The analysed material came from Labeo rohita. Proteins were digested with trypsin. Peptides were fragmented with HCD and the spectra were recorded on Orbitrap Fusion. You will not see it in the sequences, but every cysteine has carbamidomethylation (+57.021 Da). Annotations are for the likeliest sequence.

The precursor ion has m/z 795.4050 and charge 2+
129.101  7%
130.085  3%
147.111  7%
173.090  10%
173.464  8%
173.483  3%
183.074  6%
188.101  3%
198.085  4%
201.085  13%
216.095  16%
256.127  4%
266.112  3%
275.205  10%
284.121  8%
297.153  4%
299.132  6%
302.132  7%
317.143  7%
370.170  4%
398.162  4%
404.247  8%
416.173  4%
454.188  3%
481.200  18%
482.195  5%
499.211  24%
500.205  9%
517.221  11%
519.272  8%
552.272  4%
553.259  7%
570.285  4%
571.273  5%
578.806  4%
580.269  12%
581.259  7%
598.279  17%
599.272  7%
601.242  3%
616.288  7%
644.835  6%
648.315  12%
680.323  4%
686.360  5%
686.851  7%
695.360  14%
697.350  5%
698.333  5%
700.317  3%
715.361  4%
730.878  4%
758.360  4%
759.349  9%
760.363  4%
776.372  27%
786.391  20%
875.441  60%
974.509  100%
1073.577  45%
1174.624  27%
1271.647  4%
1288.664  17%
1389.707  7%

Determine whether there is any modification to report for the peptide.
No modification to report.

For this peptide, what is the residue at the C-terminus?
K, lysine.

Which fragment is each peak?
{"y1 +K": 147.11, "y2 +K": 275.21, "y3 +E": 404.25, "y4 +D": 519.27, "y5 +E": 648.32, "y6 +Q": 776.37, "y7 +V": 875.44, "y8 +V": 974.51, "y9 +V": 1073.58, "y10 +T": 1174.62, "y11 +N": 1288.66, "y11^2": 644.84, "y12 +T": 1389.71, "y12^2": 695.36, "y13^2 +A": 730.88, "b2 +EA": 201.09, "b3 +T": 302.13, "b4 +N": 416.17, "b5 +T": 517.22, "b6 +V": 616.29, "b7 +V": 715.36, "y1-H2O": 129.10, "y1-NH3": 130.09, "y6-H2O": 758.36, "y6-NH3": 759.35, "y10-H2O^2": 578.81, "y11-NH3": 1271.65, "y12-H2O^2": 686.36, "y12-NH3^2": 686.85, "b2-H2O": 183.07, "b3-H2O": 284.12, "b4-H2O": 398.16, "b5-H2O": 499.21, "b6-H2O": 598.28, "b7-H2O": 697.35, "b7-NH3": 698.33, "a2": 173.09, "prec-H2O^2": 786.39, "int. TN-CO": 188.10, "int. TN-H2O": 198.09, "int. TN": 216.10, "int. TNT-H2O": 299.13, "int. TNT": 317.14}

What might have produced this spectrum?
EATNTVVVQEDEKK - 99%